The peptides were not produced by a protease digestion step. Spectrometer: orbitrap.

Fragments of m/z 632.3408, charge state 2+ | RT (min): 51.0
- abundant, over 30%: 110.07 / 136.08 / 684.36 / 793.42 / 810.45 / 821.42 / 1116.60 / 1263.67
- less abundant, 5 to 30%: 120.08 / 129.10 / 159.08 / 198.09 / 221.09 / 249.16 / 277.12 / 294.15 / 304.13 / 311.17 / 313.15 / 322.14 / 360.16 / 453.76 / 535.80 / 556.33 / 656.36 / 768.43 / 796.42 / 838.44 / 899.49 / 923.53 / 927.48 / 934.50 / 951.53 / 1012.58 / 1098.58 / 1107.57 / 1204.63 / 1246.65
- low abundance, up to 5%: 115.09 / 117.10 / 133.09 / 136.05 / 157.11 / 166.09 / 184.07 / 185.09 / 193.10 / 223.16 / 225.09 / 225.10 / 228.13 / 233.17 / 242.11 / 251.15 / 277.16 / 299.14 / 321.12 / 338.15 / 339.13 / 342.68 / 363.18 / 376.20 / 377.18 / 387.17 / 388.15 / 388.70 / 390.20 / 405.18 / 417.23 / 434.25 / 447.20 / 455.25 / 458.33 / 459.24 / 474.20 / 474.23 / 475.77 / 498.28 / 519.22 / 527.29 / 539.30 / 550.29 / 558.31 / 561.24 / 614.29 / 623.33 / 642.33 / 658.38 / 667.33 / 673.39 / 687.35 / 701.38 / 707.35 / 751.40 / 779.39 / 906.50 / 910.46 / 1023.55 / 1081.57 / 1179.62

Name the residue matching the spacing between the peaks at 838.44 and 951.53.
For a gap of 113.09, the match is leucine or isoleucine (L/I), with residue mass 113.08.

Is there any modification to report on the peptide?
None.

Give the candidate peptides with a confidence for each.
RYRPQHIFF (near certain, 99%)

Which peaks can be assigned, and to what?
imm H at 110.07, imm F at 120.08, imm Y at 136.08, y1 at 166.09, y2 at 313.15, b5-NH3²⁺ at 342.68, internal PQH at 363.18, internal YRP at 417.23, b3-NH3 at 459.24, precursor-H2O²⁺ at 623.33, a5 at 673.39, b5-NH3 at 684.36, b5 at 701.38, a6 at 810.45, b6-NH3 at 821.42, b6 at 838.44, a7 at 923.53, y7-NH3 at 927.48, b7-NH3 at 934.50, b7 at 951.53, b8-NH3 at 1081.57, y8 at 1107.57, precursor at 1263.67

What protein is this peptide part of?
Transmembrane ascorbate-dependent reductase CYB561 (CYB561, P49447), residues 155 to 163.

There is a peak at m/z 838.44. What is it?
mz=838.44; ion=b6; description=the first 6 residues (RYRPQH), charge 1+